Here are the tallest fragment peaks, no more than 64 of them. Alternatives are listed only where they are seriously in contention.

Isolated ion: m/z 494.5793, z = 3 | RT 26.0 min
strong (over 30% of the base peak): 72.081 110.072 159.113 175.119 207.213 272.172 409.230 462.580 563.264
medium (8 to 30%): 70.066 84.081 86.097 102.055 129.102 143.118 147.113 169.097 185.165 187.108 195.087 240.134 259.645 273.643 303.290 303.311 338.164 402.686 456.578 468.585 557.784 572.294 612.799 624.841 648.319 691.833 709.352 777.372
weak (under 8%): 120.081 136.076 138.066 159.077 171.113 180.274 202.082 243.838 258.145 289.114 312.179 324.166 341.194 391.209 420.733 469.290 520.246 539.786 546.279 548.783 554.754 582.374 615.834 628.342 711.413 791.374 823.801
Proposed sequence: VSAVSNSQHYPHR [high, 99%]
Monoisotopic mass: 1480.7171 Da
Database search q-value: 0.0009
Organism: Mus musculus
Observed mass: 1480.716 Da
Peak identities:
| m/z | ion |
|---|---|
| 72.081 | imm(V) |
| 110.072 | imm(H) |
| 409.230 | y3 |
| 563.264 | y9²⁺ |
| 175.119 | y1 |
| 159.113 | a2 |
| 691.833 | y12²⁺ |
| 648.319 | y11²⁺ |
| 187.108 | b2 |
| 572.294 | y4 |
| 612.799 | y10²⁺ |
| 709.352 | y5 |
| 169.097 | b2-H2O |
| 240.134 | b3-H2O |
| 143.118 | internal-AV-CO |
| 70.066 | imm(P) |
| 258.145 | b3 |
| 202.082 | internal-SN |
| 136.076 | imm(Y) |
| 159.077 | internal-SA |
| 289.114 | internal-SNS |
| 312.179 | y2 |
| 171.113 | internal-AV |
| 554.754 | y9-NH3²⁺ |

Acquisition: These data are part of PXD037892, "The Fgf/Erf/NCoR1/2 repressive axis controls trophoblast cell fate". The origin of the sample is Mus musculus. Recorded for this sample: strain: TSGFP trophoblast stem cell line; material: trophoblast stem cells; genotype: Tbl1x-3xFlag overexpression; treatment: PD0325901; dose: 3 µM; extract: anti-FLAG co-immunoprecipitation of nuclear extract, on-bead digest; method: Q Exactive HF. Peptides were generated by digestion with trypsin. MS2 fragmentation method: HCD.